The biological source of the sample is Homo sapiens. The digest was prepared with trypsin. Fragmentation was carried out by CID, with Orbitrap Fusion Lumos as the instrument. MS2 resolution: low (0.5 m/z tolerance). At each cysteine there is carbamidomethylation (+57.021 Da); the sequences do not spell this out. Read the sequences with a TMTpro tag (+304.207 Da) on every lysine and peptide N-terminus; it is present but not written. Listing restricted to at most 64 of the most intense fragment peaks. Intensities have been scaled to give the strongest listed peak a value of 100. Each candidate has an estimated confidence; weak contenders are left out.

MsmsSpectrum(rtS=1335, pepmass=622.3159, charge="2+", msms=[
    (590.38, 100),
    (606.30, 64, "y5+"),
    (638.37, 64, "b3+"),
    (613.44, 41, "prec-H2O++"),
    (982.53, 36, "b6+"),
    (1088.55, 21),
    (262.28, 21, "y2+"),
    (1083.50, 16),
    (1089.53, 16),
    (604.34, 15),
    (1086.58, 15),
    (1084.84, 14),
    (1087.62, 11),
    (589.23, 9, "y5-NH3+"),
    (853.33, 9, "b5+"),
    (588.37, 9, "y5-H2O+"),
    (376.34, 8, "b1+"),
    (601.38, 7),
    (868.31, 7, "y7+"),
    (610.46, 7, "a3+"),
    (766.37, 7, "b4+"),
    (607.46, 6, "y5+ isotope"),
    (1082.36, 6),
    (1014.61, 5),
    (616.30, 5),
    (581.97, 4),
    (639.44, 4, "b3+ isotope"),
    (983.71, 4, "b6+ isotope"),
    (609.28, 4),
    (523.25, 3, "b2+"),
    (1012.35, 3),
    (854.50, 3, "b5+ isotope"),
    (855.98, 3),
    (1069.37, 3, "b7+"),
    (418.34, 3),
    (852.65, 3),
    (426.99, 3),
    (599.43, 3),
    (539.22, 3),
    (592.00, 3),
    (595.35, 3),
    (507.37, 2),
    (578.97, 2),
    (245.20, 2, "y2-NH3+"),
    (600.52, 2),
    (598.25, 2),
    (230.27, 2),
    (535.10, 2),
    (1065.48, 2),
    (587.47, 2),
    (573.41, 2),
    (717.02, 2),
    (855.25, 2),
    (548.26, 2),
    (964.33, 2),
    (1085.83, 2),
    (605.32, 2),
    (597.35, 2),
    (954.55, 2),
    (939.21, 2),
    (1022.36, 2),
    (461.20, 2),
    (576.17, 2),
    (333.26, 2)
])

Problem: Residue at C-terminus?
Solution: R (arginine).

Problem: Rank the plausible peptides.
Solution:
  AFDQSESR (99%)

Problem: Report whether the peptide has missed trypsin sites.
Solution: Zero.

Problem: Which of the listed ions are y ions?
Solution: y2, y5 and y7.